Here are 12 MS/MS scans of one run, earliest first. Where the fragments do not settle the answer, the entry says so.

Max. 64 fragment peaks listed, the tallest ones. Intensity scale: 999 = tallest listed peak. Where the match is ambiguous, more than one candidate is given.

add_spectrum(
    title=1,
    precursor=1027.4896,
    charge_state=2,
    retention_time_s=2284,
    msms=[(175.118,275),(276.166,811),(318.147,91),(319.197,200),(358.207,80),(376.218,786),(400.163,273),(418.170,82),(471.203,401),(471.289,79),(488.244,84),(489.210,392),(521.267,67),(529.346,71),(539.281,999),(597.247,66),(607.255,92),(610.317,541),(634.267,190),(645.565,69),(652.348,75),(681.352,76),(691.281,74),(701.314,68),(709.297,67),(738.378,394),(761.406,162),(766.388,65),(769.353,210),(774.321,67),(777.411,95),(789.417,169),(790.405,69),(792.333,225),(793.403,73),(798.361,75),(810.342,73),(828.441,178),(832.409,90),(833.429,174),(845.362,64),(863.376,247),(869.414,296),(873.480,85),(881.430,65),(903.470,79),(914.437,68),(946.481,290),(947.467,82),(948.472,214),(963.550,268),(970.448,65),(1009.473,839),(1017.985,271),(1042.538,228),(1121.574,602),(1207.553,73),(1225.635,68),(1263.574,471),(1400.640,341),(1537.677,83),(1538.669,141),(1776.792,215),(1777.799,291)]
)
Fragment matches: 175.118 (y1); 276.166 (y2); 488.244 (y4); 832.409 (y8); 1263.574 (y13); 1400.640 (y14); 1537.677 (y15); 769.353 (y15++); 652.348 (b6); 1776.792 (b18); 1017.985 (precursor-NH3++); 1538.669 (y15 13C); 1777.799 (b18 13C)
Best match: LSQSVHHGASSEGSLSPDTR isolated at M+2 0.75 or LSQ(deam)SVHHGASSEGSLSPDTR isolated at M+1 0.05
Deamidation and a 13C precursor both add about 1 Da.
Protein match: Actin-binding protein WASF3 (Wasf3, Q8VHI6) | Measured neutral mass: 2052.965 Da (M+2 peak)

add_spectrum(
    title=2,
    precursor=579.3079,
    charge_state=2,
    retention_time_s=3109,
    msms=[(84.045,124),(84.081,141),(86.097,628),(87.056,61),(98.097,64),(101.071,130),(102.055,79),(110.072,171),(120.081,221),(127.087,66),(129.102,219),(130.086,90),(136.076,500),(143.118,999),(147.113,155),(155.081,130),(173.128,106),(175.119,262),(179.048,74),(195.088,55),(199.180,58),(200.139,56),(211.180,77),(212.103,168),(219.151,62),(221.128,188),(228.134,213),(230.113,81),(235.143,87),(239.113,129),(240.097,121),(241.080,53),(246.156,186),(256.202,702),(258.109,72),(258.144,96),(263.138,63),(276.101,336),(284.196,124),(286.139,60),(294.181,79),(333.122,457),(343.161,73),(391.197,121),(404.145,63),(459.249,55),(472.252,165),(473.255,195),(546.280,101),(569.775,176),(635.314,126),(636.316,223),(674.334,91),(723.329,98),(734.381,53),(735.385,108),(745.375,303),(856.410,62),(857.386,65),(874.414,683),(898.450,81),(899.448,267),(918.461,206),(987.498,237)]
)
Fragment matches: 175.119 (y1); 459.249 (y3); 546.280 (y4); 674.334 (y5); 745.375 (y6); 874.414 (y7); 987.498 (y8); 284.196 (b2); 856.410 (y7-H2O); 857.386 (y7-NH3); 143.118 (a1); 256.202 (a2); 84.045 (imm(E-H2O)); 86.097 (imm(L/I)); 101.071 (imm(Q)); 102.055 (imm(E)); 110.072 (imm(H)); 120.081 (imm(F))
Best match: (cam)-LLEAQSHFR 0.70
Measured neutral mass: 1156.601 Da

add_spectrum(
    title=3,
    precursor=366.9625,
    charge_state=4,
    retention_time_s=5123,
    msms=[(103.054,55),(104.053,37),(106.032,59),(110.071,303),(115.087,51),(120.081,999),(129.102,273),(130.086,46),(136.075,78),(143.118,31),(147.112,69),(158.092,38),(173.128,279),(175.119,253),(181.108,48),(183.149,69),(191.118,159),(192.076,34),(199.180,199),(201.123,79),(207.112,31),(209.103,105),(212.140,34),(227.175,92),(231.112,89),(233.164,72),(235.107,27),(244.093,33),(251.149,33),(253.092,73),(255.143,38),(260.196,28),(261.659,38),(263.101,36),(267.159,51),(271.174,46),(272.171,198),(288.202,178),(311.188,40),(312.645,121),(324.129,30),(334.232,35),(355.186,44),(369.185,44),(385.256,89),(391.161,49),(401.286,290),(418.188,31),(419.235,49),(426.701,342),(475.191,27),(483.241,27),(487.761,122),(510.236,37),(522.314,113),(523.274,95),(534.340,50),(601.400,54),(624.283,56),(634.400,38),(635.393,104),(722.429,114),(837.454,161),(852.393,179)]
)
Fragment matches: 175.119 (y1); 288.202 (y2); 401.286 (y3); 510.236 (b4); 624.283 (b5); 312.645 (b5++); 369.185 (b6++); 852.393 (b7); 426.701 (b7++); 483.241 (b8++); 158.092 (y1-NH3); 271.174 (y2-NH3); 418.188 (b7-NH3++); 110.071 (imm(H))
Best match: TRHN(deam)NLDLVIIR 0.70 or TRHNN(deam)LDLVIIR 0.25
Too few site-determining ions to place the modification firmly.
Protein match: Isocitrate dehydrogenase [NAD] subunit, mitochondrial (Idh3b, Q91VA7) | Measured neutral mass: 1463.821 Da

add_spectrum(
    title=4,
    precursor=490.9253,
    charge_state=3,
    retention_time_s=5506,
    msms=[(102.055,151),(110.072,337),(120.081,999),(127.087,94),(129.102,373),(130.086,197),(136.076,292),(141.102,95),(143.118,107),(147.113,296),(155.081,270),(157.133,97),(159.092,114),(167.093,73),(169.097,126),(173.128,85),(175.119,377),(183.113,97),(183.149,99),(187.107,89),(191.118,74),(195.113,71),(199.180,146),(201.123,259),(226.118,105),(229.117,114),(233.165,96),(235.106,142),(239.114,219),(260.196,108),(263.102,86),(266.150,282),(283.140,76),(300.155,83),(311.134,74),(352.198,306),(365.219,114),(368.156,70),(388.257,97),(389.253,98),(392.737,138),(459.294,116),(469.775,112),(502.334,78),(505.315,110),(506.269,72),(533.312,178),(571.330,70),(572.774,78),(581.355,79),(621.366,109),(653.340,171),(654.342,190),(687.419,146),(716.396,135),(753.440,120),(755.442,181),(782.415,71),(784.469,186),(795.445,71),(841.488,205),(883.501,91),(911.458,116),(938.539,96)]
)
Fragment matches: 147.113 (y1); 782.415 (y6); 911.458 (y7); 229.117 (b2); 300.155 (b3); 129.102 (y1-H2O); 130.086 (y1-NH3); 201.123 (a2); 102.055 (imm(E)); 110.072 (imm(H)); 120.081 (imm(F))
Best match: LDAFIEALH(cam)QEK 0.65 or LDAFIEALHQE(cam)K 0.05
Too few site-determining ions to place the modification firmly.
Measured neutral mass: 1469.754 Da

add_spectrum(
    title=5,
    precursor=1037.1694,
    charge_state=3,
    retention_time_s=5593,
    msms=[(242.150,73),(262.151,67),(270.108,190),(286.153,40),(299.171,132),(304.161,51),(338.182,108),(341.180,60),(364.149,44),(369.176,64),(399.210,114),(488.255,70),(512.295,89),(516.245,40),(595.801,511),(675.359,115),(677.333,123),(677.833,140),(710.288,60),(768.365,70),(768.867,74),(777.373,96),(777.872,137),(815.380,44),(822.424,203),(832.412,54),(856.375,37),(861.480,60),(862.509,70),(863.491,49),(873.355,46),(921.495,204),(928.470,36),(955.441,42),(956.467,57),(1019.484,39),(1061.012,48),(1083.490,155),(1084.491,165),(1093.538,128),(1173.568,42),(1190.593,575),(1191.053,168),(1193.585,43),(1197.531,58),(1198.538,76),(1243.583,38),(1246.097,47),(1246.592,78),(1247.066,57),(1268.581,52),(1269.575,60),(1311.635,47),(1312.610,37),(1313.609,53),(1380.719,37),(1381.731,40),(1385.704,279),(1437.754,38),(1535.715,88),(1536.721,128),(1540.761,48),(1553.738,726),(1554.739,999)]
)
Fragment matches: no assignments
Best match: no peptide assigned
Measured neutral mass: 3108.486 Da

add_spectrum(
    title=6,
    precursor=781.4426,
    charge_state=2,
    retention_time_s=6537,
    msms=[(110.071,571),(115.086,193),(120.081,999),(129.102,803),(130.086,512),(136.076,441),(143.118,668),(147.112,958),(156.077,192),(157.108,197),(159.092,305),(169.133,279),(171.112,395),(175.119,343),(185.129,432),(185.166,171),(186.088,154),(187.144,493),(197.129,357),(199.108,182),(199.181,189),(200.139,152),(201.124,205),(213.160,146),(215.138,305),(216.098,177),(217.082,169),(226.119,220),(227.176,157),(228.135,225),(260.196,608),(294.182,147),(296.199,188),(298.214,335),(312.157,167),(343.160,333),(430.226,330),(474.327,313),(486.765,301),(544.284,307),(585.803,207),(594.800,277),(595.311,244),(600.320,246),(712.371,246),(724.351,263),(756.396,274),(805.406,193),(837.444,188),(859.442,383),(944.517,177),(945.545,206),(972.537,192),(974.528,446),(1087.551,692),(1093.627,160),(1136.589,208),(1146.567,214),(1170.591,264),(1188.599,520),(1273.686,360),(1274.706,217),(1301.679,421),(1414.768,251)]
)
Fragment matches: 147.112 (y1); 260.196 (y2); 474.327 (y4); 712.371 (b6); 859.442 (b7); 430.226 (b7++); 486.765 (b8++); 1087.551 (b9); 544.284 (b9++); 1188.599 (b10); 594.800 (b10++); 1301.679 (b11); 1414.768 (b12); 129.102 (y1-H2O); 130.086 (y1-NH3); 1170.591 (b10-H2O); 585.803 (b10-H2O++); 1273.686 (a11); 120.081 (imm(F))
Best match: RPTTQQFIDTIIK isolated at M+1 0.99
Elemental formula: C70H117N19O21 | Calculated mass: 1559.8671 Da | Share of listed intensity explained: 43% | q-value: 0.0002 | Protein match: BMP/retinoic acid-inducible neural-specific protein 1 (Brinp1, Q920P3) | Measured neutral mass: 1560.871 Da (M+1 peak)

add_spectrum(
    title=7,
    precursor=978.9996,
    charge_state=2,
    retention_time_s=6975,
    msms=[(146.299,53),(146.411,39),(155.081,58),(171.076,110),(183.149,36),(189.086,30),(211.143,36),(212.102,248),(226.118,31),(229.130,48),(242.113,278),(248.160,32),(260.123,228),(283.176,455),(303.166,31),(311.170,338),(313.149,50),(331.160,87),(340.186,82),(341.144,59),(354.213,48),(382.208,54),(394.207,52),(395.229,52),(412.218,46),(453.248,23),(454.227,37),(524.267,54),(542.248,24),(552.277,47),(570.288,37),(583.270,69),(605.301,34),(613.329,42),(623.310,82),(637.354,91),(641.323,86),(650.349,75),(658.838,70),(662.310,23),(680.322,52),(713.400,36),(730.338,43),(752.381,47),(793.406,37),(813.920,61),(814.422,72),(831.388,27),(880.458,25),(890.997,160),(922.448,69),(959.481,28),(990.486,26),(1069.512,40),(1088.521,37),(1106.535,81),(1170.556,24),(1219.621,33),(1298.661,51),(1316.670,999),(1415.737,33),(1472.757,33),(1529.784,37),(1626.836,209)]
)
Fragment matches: 248.160 (y2); 395.229 (y3); 524.267 (y4); 637.354 (y5); 752.381 (y6); 1106.535 (y9); 1219.621 (y10); 1316.670 (y11); 658.838 (y11++); 1415.737 (y12); 1472.757 (y13); 1529.784 (y14); 1626.836 (y15); 813.920 (y15++); 189.086 (b2); 260.123 (b3); 331.160 (b4); 641.323 (b8); 959.481 (y8-H2O); 1088.521 (y9-H2O); 1298.661 (y11-H2O); 171.076 (b2-H2O); 242.113 (b3-H2O); 313.149 (b4-H2O); 623.310 (b8-H2O); 303.166 (a4); 613.329 (a8); 155.081 (int. PG); 183.149 (int. PL-CO); 211.143 (int. PL); 212.102 (int. PGG); 226.118 (int. PQ); 311.170 (int. PGGV); 340.186 (int. PLQ(deam)); 341.144 (int. PQD); 454.227 (int. PQDL); 583.270 (int. PQDLE); 680.322 (int. PLQ(deam)PQD); 730.338 (int. PQDLEF); 814.422 (y15++ 13C)
Best match: TSAAPGGVPLQ(deam)PQDLEFTK 0.95 or TSAAPGGVPLQPQ(deam)DLEFTK 0.05
Too few site-determining ions to place the modification firmly.
Elemental formula: C87H137N21O30 | Calculated mass: 1955.9840 Da | Share of listed intensity explained: 73% | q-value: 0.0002 | Protein match: Cytochrome b-c1 complex subunit 2, mitochondrial (Uqcrc2, Q9DB77) | Measured neutral mass: 1955.985 Da

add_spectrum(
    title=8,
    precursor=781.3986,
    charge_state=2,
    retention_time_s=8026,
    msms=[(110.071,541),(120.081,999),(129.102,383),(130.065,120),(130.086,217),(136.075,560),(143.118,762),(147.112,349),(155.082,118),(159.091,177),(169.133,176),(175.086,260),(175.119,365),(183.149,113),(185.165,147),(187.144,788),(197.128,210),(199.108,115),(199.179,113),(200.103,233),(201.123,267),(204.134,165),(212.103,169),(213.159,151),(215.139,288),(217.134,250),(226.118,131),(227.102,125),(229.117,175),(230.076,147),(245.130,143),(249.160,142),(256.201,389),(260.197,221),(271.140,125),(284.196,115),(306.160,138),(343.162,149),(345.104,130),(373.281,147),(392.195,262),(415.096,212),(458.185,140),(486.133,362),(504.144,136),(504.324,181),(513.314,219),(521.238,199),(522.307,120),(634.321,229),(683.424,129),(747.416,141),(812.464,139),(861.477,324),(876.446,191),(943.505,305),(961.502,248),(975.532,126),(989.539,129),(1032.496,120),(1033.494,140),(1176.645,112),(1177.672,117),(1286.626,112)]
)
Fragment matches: 147.112 (y1); 392.195 (y3); 521.238 (y4); 634.321 (y5); 876.446 (y7); 989.539 (y8); 215.139 (b2); 129.102 (y1-H2O); 130.086 (y1-NH3); 197.128 (b2-H2O); 187.144 (a2); 343.162 (int. LND)
Best match: TLNDELEIIEGM(cam)K 0.40
Measured neutral mass: 1560.783 Da

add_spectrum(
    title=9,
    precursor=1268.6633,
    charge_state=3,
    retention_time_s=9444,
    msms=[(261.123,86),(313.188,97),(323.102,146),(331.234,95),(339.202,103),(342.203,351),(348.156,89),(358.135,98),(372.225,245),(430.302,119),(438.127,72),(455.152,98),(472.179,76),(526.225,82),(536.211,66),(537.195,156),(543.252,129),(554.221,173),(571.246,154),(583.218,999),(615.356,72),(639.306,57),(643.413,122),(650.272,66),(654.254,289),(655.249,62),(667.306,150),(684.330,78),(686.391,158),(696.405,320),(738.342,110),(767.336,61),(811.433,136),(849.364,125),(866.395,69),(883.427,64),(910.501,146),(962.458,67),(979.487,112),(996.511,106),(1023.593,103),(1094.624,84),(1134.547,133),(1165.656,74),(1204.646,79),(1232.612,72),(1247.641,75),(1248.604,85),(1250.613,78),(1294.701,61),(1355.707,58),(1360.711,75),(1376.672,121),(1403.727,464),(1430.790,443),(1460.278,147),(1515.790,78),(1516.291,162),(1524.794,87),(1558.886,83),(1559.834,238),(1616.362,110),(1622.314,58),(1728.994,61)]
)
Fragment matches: 331.234 (y3); 430.302 (y4); 643.413 (y6); 1430.790 (y13); 1558.886 (y14); 1728.994 (y16); 1204.646 (y22++); 1403.727 (y26++); 1460.278 (y27++); 1616.362 (y30++); 358.135 (b3); 472.179 (b5); 571.246 (b6); 684.330 (b7); 883.427 (b9); 996.511 (b10); 1515.790 (y28-NH3++); 455.152 (b5-NH3); 554.221 (b6-NH3); 667.306 (b7-NH3); 738.342 (b8-NH3); 866.395 (b9-NH3); 979.487 (b10-NH3); 1376.672 (b14-H2O); 543.252 (a6); 313.188 (int. IAQ); 339.202 (int. QLP); 1516.291 (y28-NH3++ 13C)
Best match: NNEGGVIAQLPSDVTSFN(deam)QTGLKPGEEYIVNVVALK isolated at M+2 0.75 or NNEGGVIAQLPSDVTSFNQ(deam)TGLKPGEEYIVNVVALK isolated at M+2 0.15
Protein match: Tenascin-R (Tnr, Q8BYI9) | Measured neutral mass: 3802.968 Da (M+2 peak)

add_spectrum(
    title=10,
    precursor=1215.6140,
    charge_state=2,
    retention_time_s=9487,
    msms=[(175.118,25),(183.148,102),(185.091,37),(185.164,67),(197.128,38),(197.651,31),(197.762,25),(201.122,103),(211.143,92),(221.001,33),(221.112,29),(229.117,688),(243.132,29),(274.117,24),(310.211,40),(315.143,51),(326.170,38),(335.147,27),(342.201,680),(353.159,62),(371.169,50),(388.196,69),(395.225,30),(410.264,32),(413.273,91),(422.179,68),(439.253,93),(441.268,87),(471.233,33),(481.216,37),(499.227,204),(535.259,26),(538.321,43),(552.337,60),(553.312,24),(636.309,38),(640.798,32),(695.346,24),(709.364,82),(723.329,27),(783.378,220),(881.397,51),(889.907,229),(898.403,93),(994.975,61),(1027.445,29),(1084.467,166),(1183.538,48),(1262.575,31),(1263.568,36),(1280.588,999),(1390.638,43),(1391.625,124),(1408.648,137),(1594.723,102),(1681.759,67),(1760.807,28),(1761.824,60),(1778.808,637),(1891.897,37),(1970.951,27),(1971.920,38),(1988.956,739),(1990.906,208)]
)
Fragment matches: 175.118 (y1); 335.147 (y2); 422.179 (y3); 535.259 (y4); 636.309 (y5); 783.378 (y6); 898.403 (y7); 1027.445 (y8); 1084.467 (y9); 1183.538 (y10); 1280.588 (y11); 640.798 (y11++); 1408.648 (y12); 1594.723 (y13); 1681.759 (y14); 1778.808 (y15); 889.907 (y15++); 1891.897 (y16); 1988.956 (y17); 994.975 (y17++); 229.117 (b2); 342.201 (b3); 441.268 (b4); 538.321 (b5); 1262.575 (y11-H2O); 1263.568 (y11-NH3); 1390.638 (y12-H2O); 1391.625 (y12-NH3); 1760.807 (y15-H2O); 881.397 (y15-NH3++); 1971.920 (y17-NH3); 201.122 (a2); 413.273 (a4); 183.148 (int. PL-CO); 185.091 (int. PS); 197.128 (int. VP); 211.143 (int. PL); 243.132 (int. EL); 274.117 (int. SW); 310.211 (int. LVP); 315.143 (int. WQ); 353.159 (int. PSW-H2O); 371.169 (int. PSW); 395.225 (int. PLPS); 439.253 (int. ELVP); 499.227 (int. PSWQ); 695.346 (int. PSWQPV); 709.364 (int. PLPSWQ); 1761.824 (y15-H2O 13C)
Best match: VELVPLPSWQPVGEN(deam)FTLSC(cam)R isolated at M+1 0.90
Elemental formula: C110H169N27O33S | Calculated mass: 2428.2097 Da | Share of listed intensity explained: 90% | Protein match: Intercellular adhesion molecule 5 (Icam5, Q60625) | Measured neutral mass: 2429.213 Da (M+1 peak)

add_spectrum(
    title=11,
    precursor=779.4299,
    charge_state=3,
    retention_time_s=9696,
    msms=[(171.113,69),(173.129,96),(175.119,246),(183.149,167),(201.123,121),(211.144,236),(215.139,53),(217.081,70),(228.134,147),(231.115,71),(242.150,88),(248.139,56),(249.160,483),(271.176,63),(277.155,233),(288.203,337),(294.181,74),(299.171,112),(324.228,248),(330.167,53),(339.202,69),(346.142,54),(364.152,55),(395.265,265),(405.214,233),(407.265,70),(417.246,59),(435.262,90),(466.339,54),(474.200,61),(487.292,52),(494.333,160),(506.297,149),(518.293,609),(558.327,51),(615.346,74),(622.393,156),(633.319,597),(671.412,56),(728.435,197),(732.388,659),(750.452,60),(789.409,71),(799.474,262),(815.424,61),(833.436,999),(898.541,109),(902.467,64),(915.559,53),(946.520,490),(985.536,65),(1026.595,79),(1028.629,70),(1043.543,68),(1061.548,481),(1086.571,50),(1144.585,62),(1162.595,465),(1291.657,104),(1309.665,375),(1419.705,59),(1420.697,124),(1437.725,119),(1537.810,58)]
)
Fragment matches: 175.119 (y1); 288.203 (y2); 417.246 (y3); 518.293 (y4); 633.319 (y5); 732.388 (y6); 833.436 (y7); 946.520 (y8); 1061.548 (y9); 1162.595 (y10); 1309.665 (y11); 1437.725 (y12); 277.155 (b2); 405.214 (b3); 615.346 (b5); 728.435 (b6); 799.474 (b7); 898.541 (b8); 1026.595 (b9); 271.176 (y2-NH3); 815.424 (y7-H2O); 1043.543 (y9-H2O); 1144.585 (y10-H2O); 1291.657 (y11-H2O); 1419.705 (y12-H2O); 1420.697 (y12-NH3); 249.160 (a2); 171.113 (int. AV); 173.129 (int. TV-CO); 183.149 (int. PL-CO); 201.123 (int. TV); 211.144 (int. PL); 215.139 (int. LT); 217.081 (int. TN(deam)); 228.134 (int. VQ); 242.150 (int. LQ); 299.171 (int. AVQ); 324.228 (int. PLL); 330.167 (int. TN(deam)L); 339.202 (int. LQP); 346.142 (int. FTN(deam)-H2O); 364.152 (int. FTN(deam)); 395.265 (int. PLLA); 494.333 (int. PLLAV); 622.393 (int. PLLAVQ)
Best match: YLQPLLAVQFTN(deam)LTVDTEIR isolated at M+1 0.90
Elemental formula: C107H171N25O33 | Calculated mass: 2334.2471 Da | Share of listed intensity explained: 89% | Protein match: Sodium/potassium-transporting ATPase subunit beta-1 (Atp1b1, P14094) | Measured neutral mass: 2335.268 Da (M+1 peak)

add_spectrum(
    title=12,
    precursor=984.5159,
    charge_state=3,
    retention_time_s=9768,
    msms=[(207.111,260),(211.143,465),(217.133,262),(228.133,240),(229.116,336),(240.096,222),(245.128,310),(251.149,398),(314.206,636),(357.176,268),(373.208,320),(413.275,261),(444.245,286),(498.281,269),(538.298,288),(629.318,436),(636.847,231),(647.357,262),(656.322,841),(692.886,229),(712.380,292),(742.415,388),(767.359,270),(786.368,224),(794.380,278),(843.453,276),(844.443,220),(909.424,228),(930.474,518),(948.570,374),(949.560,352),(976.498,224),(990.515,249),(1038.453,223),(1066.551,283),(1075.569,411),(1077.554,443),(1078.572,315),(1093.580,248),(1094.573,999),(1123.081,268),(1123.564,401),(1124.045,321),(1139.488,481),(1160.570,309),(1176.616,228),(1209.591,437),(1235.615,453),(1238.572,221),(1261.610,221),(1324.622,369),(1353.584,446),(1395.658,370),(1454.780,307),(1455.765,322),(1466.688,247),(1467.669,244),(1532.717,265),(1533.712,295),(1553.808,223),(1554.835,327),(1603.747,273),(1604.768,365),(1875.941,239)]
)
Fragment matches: 794.380 (y7); 909.424 (y8); 1038.453 (y9); 1139.488 (y10); 1238.572 (y11); 1353.584 (y12); 1466.688 (y13); 1176.616 (y21++); 251.149 (b2); 976.498 (b8); 1075.569 (b9); 538.298 (b9++); 692.886 (b12++); 742.415 (b13++); 1078.572 (b19++)
Best match: LHFEALQHVPVLVLDVTEDFSENAAR isolated at M+2 0.90
Elemental formula: C133H205N35O41 | Calculated mass: 2948.5032 Da | Share of listed intensity explained: 22% | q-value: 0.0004 | Protein match: Deoxyguanosine kinase, mitochondrial (Dguok, Q9QX60) | Measured neutral mass: 2950.526 Da (M+2 peak)

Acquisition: Taxonomy: Mus musculus. The protease used was trypsin. Acquired on Q Exactive Plus with HCD.